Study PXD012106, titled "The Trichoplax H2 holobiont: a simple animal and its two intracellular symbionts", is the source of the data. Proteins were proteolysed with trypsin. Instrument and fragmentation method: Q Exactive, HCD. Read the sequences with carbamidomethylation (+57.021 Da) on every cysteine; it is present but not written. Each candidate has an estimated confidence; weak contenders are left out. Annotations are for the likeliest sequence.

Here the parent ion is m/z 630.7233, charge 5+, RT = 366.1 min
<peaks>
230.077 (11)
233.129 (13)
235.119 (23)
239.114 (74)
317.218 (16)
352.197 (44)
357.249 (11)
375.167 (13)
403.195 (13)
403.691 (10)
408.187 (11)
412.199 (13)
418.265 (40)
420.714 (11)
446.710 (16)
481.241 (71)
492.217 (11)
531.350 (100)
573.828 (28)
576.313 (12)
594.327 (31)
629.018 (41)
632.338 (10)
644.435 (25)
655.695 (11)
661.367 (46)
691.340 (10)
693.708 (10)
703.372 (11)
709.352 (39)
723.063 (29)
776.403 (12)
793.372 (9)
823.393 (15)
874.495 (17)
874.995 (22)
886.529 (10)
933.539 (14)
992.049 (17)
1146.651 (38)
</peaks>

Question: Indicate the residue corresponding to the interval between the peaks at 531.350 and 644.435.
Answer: A residue mass of 113.084, that of leucine or isoleucine (L/I), matches the observed gap of 113.085.

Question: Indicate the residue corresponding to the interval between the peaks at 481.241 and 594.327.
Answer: Here the gap is 113.086, a match for leucine or isoleucine (L/I) with its residue mass of 113.084.

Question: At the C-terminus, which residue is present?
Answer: It is lysine (K).

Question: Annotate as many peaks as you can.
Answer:
y(3)	317.218
y(4)	418.265
y(5)	531.350
y(6)	644.435
y(8)	886.529
y(10)	1146.651
y(10)^2	573.828
y(15)^2	874.495
y(16)^3	629.018
y(17)^3	661.367
y(19)^3	723.063
y(20)^3	776.403
b(2)	239.114
b(3)	352.197
b(4)	481.241
b(5)	594.327
b(6)	709.352
b(7)	823.393
b(7)^2	412.199
b(8)^2	492.217
b(20)^3	793.372
b(5)-H2O	576.313
b(6)-H2O	691.340
b(7)-H2O^2	403.195
b(7)-NH3^2	403.691
int DN	230.077
int PH	235.119
int CIT	375.167
y(15)^2 M+1	874.995

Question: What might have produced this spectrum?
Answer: THLELDNCANPHCITVKPYNQILTGIK (99%)

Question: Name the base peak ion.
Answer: mz=531.350; ion=y(5); description=the last 5 residues (LTGIK), charge 1+